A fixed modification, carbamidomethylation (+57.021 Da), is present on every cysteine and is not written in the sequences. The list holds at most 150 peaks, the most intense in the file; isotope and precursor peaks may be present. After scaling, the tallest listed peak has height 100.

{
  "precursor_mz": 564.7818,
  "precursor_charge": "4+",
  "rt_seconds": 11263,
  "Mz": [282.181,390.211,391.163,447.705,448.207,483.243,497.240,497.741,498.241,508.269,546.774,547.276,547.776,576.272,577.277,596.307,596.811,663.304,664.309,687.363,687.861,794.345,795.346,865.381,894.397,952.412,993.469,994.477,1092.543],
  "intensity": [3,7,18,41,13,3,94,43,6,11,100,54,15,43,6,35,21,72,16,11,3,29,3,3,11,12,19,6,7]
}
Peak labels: 390.211 (y(3)) | 576.272 (y(5)) | 663.304 (y(6)) | 794.345 (y(7)) | 865.381 (y(8)) | 952.412 (y(9)) | 391.163 (b(7)++) | 894.397 (b(8)) | 447.705 (b(8)++) | 993.469 (b(9)) | 497.240 (b(9)++) | 1092.543 (b(10)) | 546.774 (b(10)++) | 596.307 (b(11)++) | 687.363 (b(13)-H2O++) | 448.207 (b(8)++ M+1) | 497.741 (b(9)++ M+1) | 498.241 (b(9)++ M+2) | 547.276 (b(10)++ M+1) | 547.776 (b(10)++ M+2) | 577.277 (y(5) M+1) | 596.811 (b(11)++ M+1) | 664.309 (y(6) M+1) | 687.861 (b(13)-H2O++ M+1) | 795.346 (y(7) M+1) | 994.477 (b(9) M+1)
First choice: HREAGDDLVVVLSAMSGETNR (0.99)
PTMs: none
Molecular formula: C92H154N30O34S
Bonds covered: 11 of 20
Protein match: Aspartate kinase (PP_4473, Q88EI9)
Protein positions: 29-49
Taxon: Pseudomonas putida
Measured neutral mass: 2255.098 Da
Residues whose order the peaks leave open: H1-D7, G17-E18, T19-R21

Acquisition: The sample originates from Pseudomonas putida KT2440. The sample: strain: PaW85 (KT2440 isogenic); material: whole cells; genotype: wild type; medium: M9 glucose + casamino acids; time: mid-log phase. Protease used: trypsin. The instrument was LTQ Orbitrap XL.